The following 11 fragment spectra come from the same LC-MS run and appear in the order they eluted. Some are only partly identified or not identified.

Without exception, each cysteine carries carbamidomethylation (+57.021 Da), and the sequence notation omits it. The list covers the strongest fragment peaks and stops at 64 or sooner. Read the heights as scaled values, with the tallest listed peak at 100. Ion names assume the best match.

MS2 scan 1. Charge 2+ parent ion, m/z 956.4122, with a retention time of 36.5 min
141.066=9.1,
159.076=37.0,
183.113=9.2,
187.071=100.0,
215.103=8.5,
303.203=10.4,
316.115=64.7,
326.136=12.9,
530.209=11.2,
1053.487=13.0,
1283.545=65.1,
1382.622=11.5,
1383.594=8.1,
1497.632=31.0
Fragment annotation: y3 +GVK at 303.20 | y9 at 1053.49 | y11 +N(+0.98)D at 1283.55 | y13 +DV at 1497.63 | b2 +GE at 187.07 | b3 +E at 316.12 | b5 +VD at 530.21 | a2 at 159.08 | internal VD at 215.10
Proposed sequence: GEEVDVN(+0.98)DTEQYDNGVK - 75% or GEEVDVNDTEQYDN(+0.98)GVK - 10%

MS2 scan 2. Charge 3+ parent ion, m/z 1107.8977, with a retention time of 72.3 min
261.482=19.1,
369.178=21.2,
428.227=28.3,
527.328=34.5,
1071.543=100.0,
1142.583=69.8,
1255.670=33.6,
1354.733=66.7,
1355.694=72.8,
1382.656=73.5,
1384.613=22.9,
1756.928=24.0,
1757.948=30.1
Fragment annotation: y5 at 527.33 | y11 at 1071.54 | y12 +A at 1142.58 | y13 +L at 1255.67 | y14 +V at 1354.73 | b4 at 428.23 | b14 at 1382.66
Proposed sequence: RGVDVDAHGGAEFAPGTAASVVLAGDETAAPAIAR isolated at M+2 - 60%

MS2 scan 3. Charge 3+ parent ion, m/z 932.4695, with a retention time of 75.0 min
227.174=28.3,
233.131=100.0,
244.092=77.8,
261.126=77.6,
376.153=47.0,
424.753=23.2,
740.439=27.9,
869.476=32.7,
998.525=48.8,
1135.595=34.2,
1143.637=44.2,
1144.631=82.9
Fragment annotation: y7 at 740.44 | y8 +E at 869.48 | y9 +E at 998.53 | b2 +M(+15.99)L at 261.13 | b3 +D at 376.15 | a2 at 233.13 | internal EN at 244.09
Proposed sequence: M(+15.99)LDAGADKPLAFLNDAHEENPALGLR isolated at M+1 - 60%

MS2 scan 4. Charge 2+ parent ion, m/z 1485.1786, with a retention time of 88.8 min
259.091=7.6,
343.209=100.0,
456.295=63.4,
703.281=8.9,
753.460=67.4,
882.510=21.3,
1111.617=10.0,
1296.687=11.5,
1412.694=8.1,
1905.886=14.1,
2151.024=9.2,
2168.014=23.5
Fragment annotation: y3 +PAR at 343.21 | y4 +L at 456.30 | y7 +PTV at 753.46 | y8 +E at 882.51 | y10 +TQ at 1111.62 | y12 +GQ at 1296.69 | y17 at 1905.89 | y19 +DF at 2168.01 | b6 at 703.28 | internal EE at 259.09
Proposed sequence: DIEEDTVDFTDN(+0.98)YDGQTQEPTVLPAR - 60% or DIEEDTVDFTDNYDGQTQEPTVLPAR isolated at M+1 - 25% or DIEEDTVDFTDNYDGQ(+0.98)TQEPTVLPAR - 5%

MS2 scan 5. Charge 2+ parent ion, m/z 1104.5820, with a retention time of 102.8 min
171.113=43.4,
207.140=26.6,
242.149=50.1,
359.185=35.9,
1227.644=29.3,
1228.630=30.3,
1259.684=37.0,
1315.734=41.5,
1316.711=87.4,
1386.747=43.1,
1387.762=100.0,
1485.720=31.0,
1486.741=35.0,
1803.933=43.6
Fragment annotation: y11 at 1315.73 | y12 +A at 1386.75 | b2 +GL at 171.11 | b3 +A at 242.15 | y12 13C at 1387.76
Proposed sequence: GLAYDTSLAGWLLRPSFPDK isolated at M+1 - 60%

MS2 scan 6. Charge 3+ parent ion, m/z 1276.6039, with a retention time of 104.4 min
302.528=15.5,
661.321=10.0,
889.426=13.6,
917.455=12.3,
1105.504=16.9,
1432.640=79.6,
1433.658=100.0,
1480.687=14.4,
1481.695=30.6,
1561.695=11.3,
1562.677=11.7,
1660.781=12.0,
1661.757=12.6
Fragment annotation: y5 at 661.32 | y7 +DL at 889.43 | y9 +SE at 1105.50 | y12 +PTE at 1432.64 | y13 +E at 1561.70 | y14 +V at 1660.78 | b8 at 917.46 | b13 at 1480.69 | y27-H2O(2+) at 1481.70
Proposed sequence: LIDYGFHAPTMSFPVAGTLM(+15.99)VEPTESEDLDEIER isolated at M+2 - 50% or LIDYGFHAPTM(+15.99)SFPVAGTLMVEPTESEDLDEIER isolated at M+2 - 5%

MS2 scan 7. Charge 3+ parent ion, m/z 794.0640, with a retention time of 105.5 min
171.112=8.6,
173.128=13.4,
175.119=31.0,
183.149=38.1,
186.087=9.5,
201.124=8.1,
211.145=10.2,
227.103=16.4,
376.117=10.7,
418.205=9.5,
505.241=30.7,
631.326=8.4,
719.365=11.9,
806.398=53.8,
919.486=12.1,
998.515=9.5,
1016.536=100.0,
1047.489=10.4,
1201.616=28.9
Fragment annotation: y1 +R at 175.12 | y4 +GGE at 418.21 | y5 +S at 505.24 | y7 +TL at 719.37 | y8 +S at 806.40 | y9 +L at 919.49 | y10 +P at 1016.54 | y12 +GQ at 1201.62 | b3 +MED at 376.12 | y10-H2O at 998.52 | b10-H2O at 1047.49 | internal GL at 171.11 | internal LS-CO at 173.13 | internal PL-CO at 183.15 | internal GQ at 186.09 | internal LS at 201.12 | internal PL at 211.15
Proposed sequence: MEDVGLGYLSLGQPLSTLSGGER isolated at M+1 - 90%
Modifications: none | Formula: C102H167N27O36S

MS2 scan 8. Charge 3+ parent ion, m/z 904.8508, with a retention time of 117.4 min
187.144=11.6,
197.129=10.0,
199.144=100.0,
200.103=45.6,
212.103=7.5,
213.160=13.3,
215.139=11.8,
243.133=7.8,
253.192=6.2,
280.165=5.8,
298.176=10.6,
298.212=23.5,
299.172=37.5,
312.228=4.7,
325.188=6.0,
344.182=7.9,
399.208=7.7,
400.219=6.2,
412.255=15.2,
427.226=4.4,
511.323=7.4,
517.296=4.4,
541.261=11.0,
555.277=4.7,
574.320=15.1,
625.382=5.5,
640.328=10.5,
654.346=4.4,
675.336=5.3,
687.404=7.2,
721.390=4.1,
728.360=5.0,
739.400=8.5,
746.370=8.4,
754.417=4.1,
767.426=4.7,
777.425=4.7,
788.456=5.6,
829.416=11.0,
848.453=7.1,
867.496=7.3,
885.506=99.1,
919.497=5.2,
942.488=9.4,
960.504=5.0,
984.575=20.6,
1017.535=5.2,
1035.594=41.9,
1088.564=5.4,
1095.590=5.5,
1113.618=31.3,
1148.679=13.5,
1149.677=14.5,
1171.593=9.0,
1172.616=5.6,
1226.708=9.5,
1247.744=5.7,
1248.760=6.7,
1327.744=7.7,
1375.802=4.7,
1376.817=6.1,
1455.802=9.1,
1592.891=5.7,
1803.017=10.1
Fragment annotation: y3 +SHR at 399.21 | y5 +LL at 625.38 | y6 +E at 754.42 | y7 +L at 867.50 | y9 +PA at 1035.59 | y10 +L at 1148.68 | y11 +V at 1247.74 | y12 +Q at 1375.80 | b2 +AQ at 200.10 | b3 +V at 299.17 | b4 +L at 412.26 | b5 +V at 511.32 | internal PLS-H2O at 280.17 | internal PLS at 298.18 | internal VLV at 312.23 | internal LTNA at 400.22 | internal PLSEQ at 555.28 | internal PLSEQV at 654.35 | y10 13C at 1149.68 | y12 13C at 1376.82
Proposed sequence: AQVLVLTNAPLSEQVLPALELLSHR isolated at M+1 - 50% or AQVLVLTN(+0.98)APLSEQVLPALELLSHR - 25% or AQVLVLTNAPLSEQ(+0.98)VLPALELLSHR - 10%

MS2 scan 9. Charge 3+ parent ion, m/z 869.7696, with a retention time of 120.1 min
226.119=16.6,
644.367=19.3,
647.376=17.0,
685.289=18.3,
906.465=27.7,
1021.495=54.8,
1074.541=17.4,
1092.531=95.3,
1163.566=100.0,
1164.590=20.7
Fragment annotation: y5 at 644.37 | y7 +FD at 906.47 | y8 +D at 1021.50 | y9 +A at 1092.53 | y10 +A at 1163.57 | b10 at 1074.54
Proposed sequence: PLHIWPGDSAQELAADFDQLLDR - 90%
Modifications: none | Formula: C117H175N31O37

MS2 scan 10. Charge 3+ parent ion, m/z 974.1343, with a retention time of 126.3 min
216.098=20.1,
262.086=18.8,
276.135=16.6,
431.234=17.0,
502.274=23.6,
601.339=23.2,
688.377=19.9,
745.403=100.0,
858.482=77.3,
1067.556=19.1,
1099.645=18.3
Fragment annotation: y3 +QQR at 431.23 | y4 +A at 502.27 | y5 +V at 601.34 | y6 +S at 688.38 | y7 +G at 745.40 | y8 +L at 858.48 | b2 +M(+15.99)N at 262.09 | internal SQ at 216.10 | internal QF at 276.14
Proposed sequence: M(+15.99)NSVSGSSESESISQFFQILGSVAQQR isolated at M+1 - 85%
Modifications: oxidation on M1 | Formula: C122H195N35O46S

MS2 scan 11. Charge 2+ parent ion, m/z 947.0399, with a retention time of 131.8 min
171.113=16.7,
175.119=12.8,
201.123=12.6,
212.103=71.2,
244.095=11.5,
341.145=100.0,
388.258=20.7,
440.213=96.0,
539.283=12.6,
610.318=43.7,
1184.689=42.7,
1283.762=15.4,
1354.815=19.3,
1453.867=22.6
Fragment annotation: y3 +LQK at 388.26 | y11 at 1184.69 | y12 +V at 1283.76 | y13 +A at 1354.82 | y14 +V at 1453.87 | b2 +PN at 212.10 | b3 +E at 341.15 | b4 +V at 440.21 | b5 +V at 539.28 | b6 +A at 610.32 | internal VA at 171.11 | internal NE at 244.10
Proposed sequence: PNEVVAVGDLVEALVLQK - 90%
Modifications: none | Formula: C85H145N21O27 | Cleavage: one end was not made by the enzyme

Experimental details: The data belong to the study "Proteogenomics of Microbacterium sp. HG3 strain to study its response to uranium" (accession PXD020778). Organism: Microbacterium sp. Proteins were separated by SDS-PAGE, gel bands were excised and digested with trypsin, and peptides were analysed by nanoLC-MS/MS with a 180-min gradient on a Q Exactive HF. Recorded for this sample: strain: HG3. Enzyme: trypsin. The instrument in this experiment was Q Exactive HF.